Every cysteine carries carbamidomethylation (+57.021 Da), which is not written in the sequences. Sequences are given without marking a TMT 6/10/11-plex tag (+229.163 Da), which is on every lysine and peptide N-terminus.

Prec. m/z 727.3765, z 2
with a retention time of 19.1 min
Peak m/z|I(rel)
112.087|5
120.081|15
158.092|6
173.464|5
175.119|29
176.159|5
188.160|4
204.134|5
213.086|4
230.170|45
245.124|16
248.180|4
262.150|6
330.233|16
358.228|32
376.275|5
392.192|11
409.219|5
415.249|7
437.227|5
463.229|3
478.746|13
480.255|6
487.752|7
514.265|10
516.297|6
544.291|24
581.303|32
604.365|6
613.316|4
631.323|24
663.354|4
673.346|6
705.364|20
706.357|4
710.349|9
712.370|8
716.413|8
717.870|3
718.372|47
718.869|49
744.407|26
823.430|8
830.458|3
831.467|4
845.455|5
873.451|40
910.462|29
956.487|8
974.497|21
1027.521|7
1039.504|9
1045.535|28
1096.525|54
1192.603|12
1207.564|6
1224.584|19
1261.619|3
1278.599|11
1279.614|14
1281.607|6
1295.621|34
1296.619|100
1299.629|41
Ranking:
#1 QGESIETAFSR [0.99]
Precursor error: -1.9 ppm | Matched intensity: 65% | Bonds covered: 10 of 10 | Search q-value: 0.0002 | Organism: Chaetomium thermophilum | Observed mass: 1452.738 Da
Annotation: [(1096.53, "y10"), (718.87, "precursor-17^2"), (718.37, "precursor-18^2"), (230.17, "cleaved tag"), (873.45, "b6"), (581.30, "y5"), (358.23, "b1"), (175.12, "y1"), (910.46, "y8"), (1045.54, "b8"), (744.41, "b5"), (544.29, "b3"), (631.32, "b4"), (974.50, "b7"), (330.23, "a1"), (245.12, "y2-17"), (120.08, "imm F"), (1192.60, "b9"), (392.19, "y3-17"), (1039.50, "y9"), (710.35, "y6"), (956.49, "b7-18"), (716.41, "a5"), (823.43, "y7"), (1027.52, "b8-18"), (415.25, "b2"), (158.09, "y1-17"), (516.30, "a3"), (480.26, "y4"), (262.15, "y2"), (112.09, "imm R-17"), (409.22, "y3"), (845.46, "a6"), (613.32, "b4-18"), (1261.62, "b10-18"), (463.23, "y4-17")]

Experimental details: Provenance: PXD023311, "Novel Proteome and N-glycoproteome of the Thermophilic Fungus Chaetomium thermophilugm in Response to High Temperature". The sample was obtained from Thermochaetoides thermophila. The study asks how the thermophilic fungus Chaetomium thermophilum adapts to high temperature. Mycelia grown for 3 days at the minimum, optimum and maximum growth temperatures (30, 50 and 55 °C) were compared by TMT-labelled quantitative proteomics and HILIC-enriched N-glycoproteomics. The sample: strain: CGMCC 3.17990; material: mycelium; medium: CCM medium; time: 3 days growth; temperature: 30, 50 and 55 °C mixed in one TMT set; fraction: 10. Peptides were produced with trypsin as the protease. Mass spectrometer Q Exactive Plus, fragmentation HCD.